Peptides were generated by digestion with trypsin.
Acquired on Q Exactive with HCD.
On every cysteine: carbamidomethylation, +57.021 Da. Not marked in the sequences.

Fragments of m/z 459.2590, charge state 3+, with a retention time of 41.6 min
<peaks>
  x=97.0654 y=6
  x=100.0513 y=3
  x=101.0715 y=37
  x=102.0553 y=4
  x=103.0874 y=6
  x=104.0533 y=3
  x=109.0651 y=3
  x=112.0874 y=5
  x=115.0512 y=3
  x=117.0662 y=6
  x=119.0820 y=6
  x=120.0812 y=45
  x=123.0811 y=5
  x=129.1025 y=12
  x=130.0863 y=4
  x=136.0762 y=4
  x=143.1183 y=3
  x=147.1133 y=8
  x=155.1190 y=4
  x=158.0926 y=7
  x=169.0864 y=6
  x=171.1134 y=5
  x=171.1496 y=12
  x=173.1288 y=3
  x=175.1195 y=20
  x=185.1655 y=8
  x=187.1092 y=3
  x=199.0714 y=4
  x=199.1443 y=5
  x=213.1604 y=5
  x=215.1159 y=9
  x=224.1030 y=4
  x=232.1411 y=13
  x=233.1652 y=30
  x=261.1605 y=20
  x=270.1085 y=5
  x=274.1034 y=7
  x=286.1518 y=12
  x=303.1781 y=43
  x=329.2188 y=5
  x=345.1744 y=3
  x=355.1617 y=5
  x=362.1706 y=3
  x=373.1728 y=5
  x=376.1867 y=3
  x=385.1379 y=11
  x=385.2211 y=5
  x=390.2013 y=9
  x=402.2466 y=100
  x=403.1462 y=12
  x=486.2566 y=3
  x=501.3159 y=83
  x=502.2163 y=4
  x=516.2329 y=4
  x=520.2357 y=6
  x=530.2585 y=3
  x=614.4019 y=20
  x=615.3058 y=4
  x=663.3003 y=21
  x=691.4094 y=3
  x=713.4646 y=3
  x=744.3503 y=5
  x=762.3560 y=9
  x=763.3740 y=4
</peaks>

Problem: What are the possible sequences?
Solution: FIESADVLVVAGR
Assignment confidence: 99%
Alternatives: none in contention

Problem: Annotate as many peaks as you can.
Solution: imm. E (102.0553); imm. R-NH3 (112.0874); imm. F (120.0812); internal-VA-CO (143.1183); y1-NH3 (158.0926); internal-VA (171.1134); internal-VV-CO (171.1496); y1 (175.1195); internal-VL-CO (185.1655); internal-VV (199.1443); internal-VL (213.1604); y2-NH3 (215.1159); y2 (232.1411); a2 (233.1652); b2 (261.1605); internal-SAD (274.1034); y3-NH3 (286.1518); y3 (303.1781); internal-SADV (373.1728); y4-NH3 (385.2211); b3 (390.2013); y4 (402.2466); internal-ESAD (403.1462); y5 (501.3159); b5-H2O (530.2585); y6 (614.4019); b6 (663.3003); y7 (713.4646)

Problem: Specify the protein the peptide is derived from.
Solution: Electron transfer flavoprotein FAD-binding domain protein (etfA, B0MCR0, Anaerostipes caccae), residues 272 to 284.

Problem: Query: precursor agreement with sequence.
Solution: The error is +3.2 ppm, given a calculated m/z of 459.2575.